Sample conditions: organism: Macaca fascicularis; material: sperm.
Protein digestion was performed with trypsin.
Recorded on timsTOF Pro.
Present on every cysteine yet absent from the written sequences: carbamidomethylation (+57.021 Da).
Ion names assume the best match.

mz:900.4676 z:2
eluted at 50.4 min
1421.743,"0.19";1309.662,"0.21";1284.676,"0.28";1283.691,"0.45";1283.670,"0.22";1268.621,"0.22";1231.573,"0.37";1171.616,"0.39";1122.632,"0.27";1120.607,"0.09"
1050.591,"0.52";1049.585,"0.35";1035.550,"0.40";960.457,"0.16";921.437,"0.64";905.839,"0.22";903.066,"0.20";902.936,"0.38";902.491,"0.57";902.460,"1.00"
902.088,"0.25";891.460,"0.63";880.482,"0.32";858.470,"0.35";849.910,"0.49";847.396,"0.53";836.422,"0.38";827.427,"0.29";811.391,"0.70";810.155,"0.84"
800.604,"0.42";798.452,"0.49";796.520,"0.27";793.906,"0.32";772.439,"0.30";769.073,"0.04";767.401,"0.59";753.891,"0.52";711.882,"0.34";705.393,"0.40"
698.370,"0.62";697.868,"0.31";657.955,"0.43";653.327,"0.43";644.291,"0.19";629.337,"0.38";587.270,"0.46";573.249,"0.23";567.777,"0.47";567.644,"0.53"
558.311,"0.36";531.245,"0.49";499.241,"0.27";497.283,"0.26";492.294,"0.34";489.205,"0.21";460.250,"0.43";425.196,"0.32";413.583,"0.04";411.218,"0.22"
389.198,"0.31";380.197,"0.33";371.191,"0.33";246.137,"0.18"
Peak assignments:
492.294 y4
629.337 y5 +H
1049.585 y9
1120.607 y10 +A
1283.691 y11 +Y
389.198 b4
1171.616 b11
1421.743 b13 +HL
827.427 b15(2+) +TM
697.868 y12-NH3(2+)
371.191 b4-H2O
499.241 b5-H2O
891.460 prec-H2O(2+)
Best candidate: STTVQYAGLLHHLTMK
Chance of being right: 0.99
Not ruled out: n/a
Modifications: none
Calculated monoisotopic mass: 1798.9400 Da
Precursor mass error: -10.7 ppm
Explained intensity: 18%
Bond coverage: 8 of 15
Measured neutral mass: 1798.921 Da
Cleavage: one end was not made by the enzyme